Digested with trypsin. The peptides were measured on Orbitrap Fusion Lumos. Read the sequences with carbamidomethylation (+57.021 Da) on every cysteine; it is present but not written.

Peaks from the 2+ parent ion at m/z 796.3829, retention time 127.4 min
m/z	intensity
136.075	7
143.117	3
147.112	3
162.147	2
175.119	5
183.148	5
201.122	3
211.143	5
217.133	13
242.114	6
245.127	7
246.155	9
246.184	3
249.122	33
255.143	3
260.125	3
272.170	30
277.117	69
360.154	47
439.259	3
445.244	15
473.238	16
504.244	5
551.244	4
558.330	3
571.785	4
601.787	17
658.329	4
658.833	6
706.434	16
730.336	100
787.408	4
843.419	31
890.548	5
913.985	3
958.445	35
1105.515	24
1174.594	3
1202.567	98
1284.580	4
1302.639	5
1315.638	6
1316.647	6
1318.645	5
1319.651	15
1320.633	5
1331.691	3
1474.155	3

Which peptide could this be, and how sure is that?
FELPFDIPEEEAR (confident)

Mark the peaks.
y1 = 175.12, internal LP-CO = 183.15, internal LP = 211.14, internal PF-CO = 217.13, internal PF = 245.13, y2 = 246.16, a2 = 249.12, b2 = 277.12, internal PFD = 360.15, internal LPFD = 473.24, y4 = 504.24, y10^2+ = 601.79, y11^2+ = 658.33, y11^2+ isotope = 658.83, y6 = 730.34, y7 = 843.42, y8 = 958.45, y9 = 1105.52, y10 = 1202.57

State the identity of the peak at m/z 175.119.
The annotation at m/z 175.119 is y1, which stands for the last residue (R), charge 1+.

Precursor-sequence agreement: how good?
The calculated m/z comes out at 796.3856, for an error of -3.4 ppm.

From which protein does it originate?
Protein unc-13 homolog B (UNC13B, O14795), residues 127 to 139.